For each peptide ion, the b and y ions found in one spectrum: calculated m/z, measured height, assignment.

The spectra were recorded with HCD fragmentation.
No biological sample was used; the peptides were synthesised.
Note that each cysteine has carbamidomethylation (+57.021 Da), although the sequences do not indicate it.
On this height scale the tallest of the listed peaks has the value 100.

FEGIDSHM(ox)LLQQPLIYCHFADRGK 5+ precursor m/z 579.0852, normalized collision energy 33
738.874	100% "y12++"
633.806	83% "y10++"
577.264	54% "y9++"
277.118	42% "b2"
693.368	36% "y6"
830.427	29% "y7"
690.348	28% "y11++"
523.734	27% "b9++"
495.732	26% "y8++"
990.457	25% "y8"
492.919	23% "y12+++"
546.299	21% "y5"
1153.521	20% "y9"
467.192	20% "b8++"
1046.461	18% "b9"
580.276	17% "b10++"
334.140	17% "b3"
360.235	16% "y3"
415.717	14% "y7++"
1159.545	11% "b10"
147.113	10% "y1"
933.377	10% "b8"
644.306	8% "b11++"
1266.588	7% "b21++"
1266.605	7% "y10"
708.335	6% "b12++"
159.092	5% "y4+++"
475.262	4% "y4"
813.403	4% "b14++"

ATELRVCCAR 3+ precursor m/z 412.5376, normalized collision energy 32
532.260	100% "y8++"
467.739	85% "y7++"
582.784	59% "y9++"
665.286	14% "y5"
566.217	12% "y4"
175.119	11% "y1"
173.092	10% "b2"
411.197	9% "y6++"
406.187	6% "y3"
246.156	3% "y2"
990.450	1% "b8"
571.320	1% "b5"

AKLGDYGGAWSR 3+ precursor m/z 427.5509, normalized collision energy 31
448.230	100% "y3"
262.151	47% "y2"
576.289	45% "y5"
633.310	37% "y6"
519.267	28% "y4"
175.119	19% "y1"
485.272	15% "b5"
762.378	11% "b8"
200.139	10% "b2"
224.619	9% "y3++"
260.137	4% "y4++"
648.335	4% "b6"
968.422	4% "y9"
796.374	3% "y7"
605.304	3% "y11++"
705.357	3% "b7"
833.415	3% "b9"
243.140	2% "b5++"
317.159	2% "y6++"
313.223	2% "b3"
370.245	2% "b4"

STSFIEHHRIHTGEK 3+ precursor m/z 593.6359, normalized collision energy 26
795.910	100% "y13++"
752.394	27% "y12++"
678.860	22% "y11++"
622.318	19% "y10++"
189.087	17% "b2"
816.898	10% "b14++"
557.797	8% "y9++"
147.113	6% "y1"
489.267	5% "y8++"
846.434	5% "y14++"
571.283	2% "y5"
420.738	2% "y7++"
536.271	2% "b5"
333.177	1% "y3"
434.225	1% "y4"
276.119	1% "b3"
423.187	1% "b4"

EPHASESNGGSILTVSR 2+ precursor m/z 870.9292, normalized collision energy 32
757.882	100% "y15++"
1306.660	57% "y13"
1377.697	31% "y14"
1090.585	29% "y11"
889.510	18% "y9"
1219.628	16% "y12"
462.267	12% "y4"
1003.553	11% "y10"
364.162	9% "b3"
262.151	8% "y2"
1514.756	4% "y15"
175.119	3% "y1"
435.199	3% "b4"
361.219	2% "y3"
575.351	2% "y5"

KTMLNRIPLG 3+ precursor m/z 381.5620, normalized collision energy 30
429.255	100% "b7++"
372.713	58% "b6++"
477.781	17% "b8++"
286.176	5% "y3"
361.190	5% "b3"
744.419	4% "b6"
189.123	4% "y2"
534.323	3% "b9++"
669.404	2% "y6"
230.150	2% "b2"
857.503	1% "b7"
474.274	1% "b4"
555.361	1% "y5"
181.099	1% "b3++"